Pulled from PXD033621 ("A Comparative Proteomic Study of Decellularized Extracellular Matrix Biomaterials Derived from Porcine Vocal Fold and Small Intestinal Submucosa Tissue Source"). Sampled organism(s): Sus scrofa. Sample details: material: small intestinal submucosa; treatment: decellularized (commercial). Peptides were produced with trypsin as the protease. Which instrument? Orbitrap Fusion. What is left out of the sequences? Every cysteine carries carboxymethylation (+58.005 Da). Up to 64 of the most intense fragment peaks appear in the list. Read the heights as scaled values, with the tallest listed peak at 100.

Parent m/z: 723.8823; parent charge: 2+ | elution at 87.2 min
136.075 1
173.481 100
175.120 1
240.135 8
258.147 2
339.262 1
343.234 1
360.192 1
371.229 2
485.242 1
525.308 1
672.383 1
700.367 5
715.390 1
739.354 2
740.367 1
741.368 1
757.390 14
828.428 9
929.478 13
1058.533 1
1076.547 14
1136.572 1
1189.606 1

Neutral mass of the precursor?
1445.750 Da, from (m/z − 1.00728) × 2.

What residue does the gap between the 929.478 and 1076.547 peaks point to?
Between the peaks lies a gap of 147.069, matching phenylalanine (F), for which the residue mass is 147.068.

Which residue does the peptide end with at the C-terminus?
The residue is arginine (R).

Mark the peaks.
175.12 → y1 +R
700.37 → y6
757.39 → y7 +G
828.43 → y8 +A
929.48 → y9 +T
1076.55 → y10 +F
258.15 → b3 +GSL
371.23 → b4 +L
740.37 → y7-NH3
1058.53 → y10-H2O
240.14 → b3-H2O
672.38 → b7-H2O
343.23 → a4

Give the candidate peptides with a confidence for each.
1. GSLLFTAGPLEEGR - 99%